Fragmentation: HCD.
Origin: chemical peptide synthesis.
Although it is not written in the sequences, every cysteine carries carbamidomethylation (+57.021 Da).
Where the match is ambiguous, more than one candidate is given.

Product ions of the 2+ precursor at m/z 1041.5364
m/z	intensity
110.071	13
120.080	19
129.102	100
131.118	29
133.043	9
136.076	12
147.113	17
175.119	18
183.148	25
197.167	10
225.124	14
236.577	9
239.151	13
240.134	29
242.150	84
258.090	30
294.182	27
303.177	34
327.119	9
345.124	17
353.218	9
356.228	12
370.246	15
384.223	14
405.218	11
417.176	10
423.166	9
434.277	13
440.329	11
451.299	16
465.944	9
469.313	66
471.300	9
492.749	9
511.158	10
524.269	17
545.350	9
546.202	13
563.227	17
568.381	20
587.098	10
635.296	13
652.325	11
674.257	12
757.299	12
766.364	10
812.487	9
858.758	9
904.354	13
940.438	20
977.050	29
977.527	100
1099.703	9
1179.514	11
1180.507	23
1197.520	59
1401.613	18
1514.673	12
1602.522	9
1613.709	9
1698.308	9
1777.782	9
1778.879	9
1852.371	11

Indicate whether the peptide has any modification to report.
Negative.

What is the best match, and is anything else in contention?
LQKVVLGFPCSSNQTEFK (very strong, 99%)

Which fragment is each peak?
{"y1": 147.113, "y2": 294.182, "y4": 524.269, "y5": 652.325, "y6": 766.364, "y8": 940.438, "y10": 1197.520, "y12": 1401.613, "y13": 1514.673, "b2": 242.150, "b3": 370.246, "b4": 469.313, "b5": 568.381, "y1-H2O": 129.102, "y3-H2O": 405.218, "y5-NH3": 635.296, "y10-H2O": 1179.514, "y10-NH3": 1180.507, "b2-NH3": 225.124, "b3-NH3": 353.218, "b4-H2O": 451.299, "PCS internal": 345.124, "QKV internal": 356.228, "PCSSNQ internal": 674.257, "F immonium": 120.080, "C(cam) immonium": 133.043}

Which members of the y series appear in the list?
y1, y2, y4, y5, y6, y8, y10, y12 and y13.